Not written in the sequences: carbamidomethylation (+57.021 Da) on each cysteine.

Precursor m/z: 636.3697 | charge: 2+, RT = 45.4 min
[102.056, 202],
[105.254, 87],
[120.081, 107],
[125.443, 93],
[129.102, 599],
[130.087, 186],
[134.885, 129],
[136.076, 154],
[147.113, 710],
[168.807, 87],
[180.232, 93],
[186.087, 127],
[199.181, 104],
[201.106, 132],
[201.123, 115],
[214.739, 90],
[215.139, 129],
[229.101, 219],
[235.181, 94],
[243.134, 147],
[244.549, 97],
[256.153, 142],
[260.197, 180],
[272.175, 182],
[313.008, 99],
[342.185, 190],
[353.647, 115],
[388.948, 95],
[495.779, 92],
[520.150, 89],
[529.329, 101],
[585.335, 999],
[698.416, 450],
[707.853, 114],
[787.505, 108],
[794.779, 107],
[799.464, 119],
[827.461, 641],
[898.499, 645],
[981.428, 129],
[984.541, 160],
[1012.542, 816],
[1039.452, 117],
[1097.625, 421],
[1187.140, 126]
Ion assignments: 147.113 y1 +K, 260.197 y2 +I, 585.335 b5, 698.416 b6 +L, 827.461 b7 +E, 898.499 b8 +A, 1012.542 b9 +N, 129.102 y1-H2O, 130.087 y1-NH3, 1097.625 y10-H2O, 799.464 a7, 984.541 a9, 186.087 internal AN, 201.123 internal SL, 215.139 internal LE-CO, 243.134 internal LE, 102.056 imm. E
Hits:
* RSLLDLEANIK - confident, 99%
Calculated mass: 1270.7245 Da | Share of listed intensity explained: 67% | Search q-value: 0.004 | Protein match: 2-Hydroxyacid oxidase 2 (Hao2, Q9NYQ2) | Residues: 170-180 | Protein's organism: Mus musculus | Order taken from the database: R1-D5

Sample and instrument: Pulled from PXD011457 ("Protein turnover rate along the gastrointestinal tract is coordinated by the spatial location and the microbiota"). Sample from Mus musculus. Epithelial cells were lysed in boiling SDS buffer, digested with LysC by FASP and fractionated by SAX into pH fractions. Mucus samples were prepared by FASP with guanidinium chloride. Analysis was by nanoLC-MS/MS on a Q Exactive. Experimental condition: treatment: germ-free. The experiment used HCD for fragmentation.